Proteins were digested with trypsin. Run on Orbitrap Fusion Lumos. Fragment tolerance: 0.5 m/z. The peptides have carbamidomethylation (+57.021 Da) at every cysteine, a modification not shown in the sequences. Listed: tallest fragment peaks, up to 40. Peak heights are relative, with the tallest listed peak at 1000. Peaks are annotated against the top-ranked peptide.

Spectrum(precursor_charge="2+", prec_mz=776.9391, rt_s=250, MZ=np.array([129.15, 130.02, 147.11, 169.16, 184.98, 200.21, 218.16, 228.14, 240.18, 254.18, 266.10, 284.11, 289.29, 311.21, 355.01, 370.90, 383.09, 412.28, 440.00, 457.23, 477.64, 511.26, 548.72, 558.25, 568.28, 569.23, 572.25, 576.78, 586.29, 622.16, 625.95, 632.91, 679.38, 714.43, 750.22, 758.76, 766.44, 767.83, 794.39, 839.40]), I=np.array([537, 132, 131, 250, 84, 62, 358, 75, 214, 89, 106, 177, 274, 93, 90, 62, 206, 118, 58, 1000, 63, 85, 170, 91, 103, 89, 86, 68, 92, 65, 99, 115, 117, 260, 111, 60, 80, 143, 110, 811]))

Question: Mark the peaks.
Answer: 147.11 y1, 218.16 y2, 289.29 y3, 457.23 y5, 572.25 y6, 839.40 y9, 625.95 y13 2+, 586.29 b6, 714.43 b7, 632.91 b13 2+, 129.15 y1-H2O, 200.21 y2-H2O, 383.09 b4-NH3, 568.28 b6-H2O, 794.39 b8-NH3, 558.25 a6, 767.83 precursor-H2O 2+

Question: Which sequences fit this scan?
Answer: KSSPSVKPAVDPAAAK
Confidence: 99%

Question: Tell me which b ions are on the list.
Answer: b6, b7 and b13.

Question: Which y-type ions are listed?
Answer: y1, y2, y3, y5, y6, y9 and y13.

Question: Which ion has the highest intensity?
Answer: m/z 457.23 represents y5, namely the last 5 residues (PAAAK), charge 1+.

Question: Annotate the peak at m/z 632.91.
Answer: At m/z 632.91: b13 2+, corresponding to the first 13 residues (KSSPSVKPAVDPA), charge 2+.